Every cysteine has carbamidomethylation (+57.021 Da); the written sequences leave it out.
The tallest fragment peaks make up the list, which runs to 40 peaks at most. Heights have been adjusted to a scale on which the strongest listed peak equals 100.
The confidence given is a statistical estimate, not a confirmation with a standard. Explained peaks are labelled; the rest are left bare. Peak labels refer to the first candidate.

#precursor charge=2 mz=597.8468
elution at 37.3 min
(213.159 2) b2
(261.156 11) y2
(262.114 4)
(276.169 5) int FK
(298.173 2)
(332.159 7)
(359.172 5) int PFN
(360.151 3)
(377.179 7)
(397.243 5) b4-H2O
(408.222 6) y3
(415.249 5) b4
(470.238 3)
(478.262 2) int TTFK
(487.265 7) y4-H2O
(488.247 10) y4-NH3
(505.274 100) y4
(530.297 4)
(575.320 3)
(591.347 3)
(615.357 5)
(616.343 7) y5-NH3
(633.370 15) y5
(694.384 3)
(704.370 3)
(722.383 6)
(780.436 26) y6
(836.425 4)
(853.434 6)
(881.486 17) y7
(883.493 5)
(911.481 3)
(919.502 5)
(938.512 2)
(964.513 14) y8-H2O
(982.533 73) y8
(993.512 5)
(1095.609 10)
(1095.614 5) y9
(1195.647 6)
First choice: VITTFKPFNK
ID confidence: near certain
PTMs: none | Error: -1.5 ppm

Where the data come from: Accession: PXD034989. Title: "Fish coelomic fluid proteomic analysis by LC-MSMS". The protease here was trypsin. The spectra were recorded on timsTOF Pro.